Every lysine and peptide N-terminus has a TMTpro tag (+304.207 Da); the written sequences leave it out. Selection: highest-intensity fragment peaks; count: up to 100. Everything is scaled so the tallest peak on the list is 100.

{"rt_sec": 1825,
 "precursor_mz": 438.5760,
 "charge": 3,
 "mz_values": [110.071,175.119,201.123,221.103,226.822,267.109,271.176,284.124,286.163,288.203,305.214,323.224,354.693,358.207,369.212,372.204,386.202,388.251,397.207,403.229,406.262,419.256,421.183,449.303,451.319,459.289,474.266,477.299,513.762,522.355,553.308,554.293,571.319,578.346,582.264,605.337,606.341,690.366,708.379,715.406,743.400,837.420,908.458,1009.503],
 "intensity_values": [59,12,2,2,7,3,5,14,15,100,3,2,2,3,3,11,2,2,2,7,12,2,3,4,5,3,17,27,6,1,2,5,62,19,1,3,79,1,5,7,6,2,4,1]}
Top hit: TAEHPADIR
Confidence: almost certain, 99%
Elemental formula: C50[13C]7H93N15[15N]2O18
Error: +0.1 ppm
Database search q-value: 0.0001
From protein: Cholesterol oxidase (choA, Q6MPV4)
Position in protein: 228-236
Observed mass: 1312.706 Da
Peak identities:
| m/z | ion |
|---|---|
| 288.20 | y2 |
| 606.34 | b3 |
| 571.32 | y5 |
| 110.07 | imm H |
| 477.30 | b2 |
| 578.35 | a3 |
| 474.27 | y4 |
| 286.16 | y5++ |
| 284.12 | internal PAD |
| 406.26 | b1 |
| 175.12 | y1 |
| 372.20 | b4++ |
| 403.23 | y3 |
| 715.41 | a4 |
| 743.40 | b4 |
| 513.76 | b7++ |
| 271.18 | y2-NH3 |
| 708.38 | y6 |
| 554.29 | y5-NH3 |
| 908.46 | y8 |
| 449.30 | a2 |
| 267.11 | internal EH |
| 305.21 | whole tag |
| 459.29 | b2-H2O |
| 421.18 | internal HPAD |
| 386.20 | y3-NH3 |
| 354.69 | y6++ |
| 397.21 | internal PADI |
| 837.42 | y7 |
| 553.31 | y5-H2O |
| 690.37 | y6-H2O |

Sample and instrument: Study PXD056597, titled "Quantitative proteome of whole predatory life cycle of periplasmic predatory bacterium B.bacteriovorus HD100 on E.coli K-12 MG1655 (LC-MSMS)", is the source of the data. Organism: Bdellovibrio bacteriovorus HD100. Digestion of the proteins employed trypsin. Recorded on Orbitrap Fusion Lumos.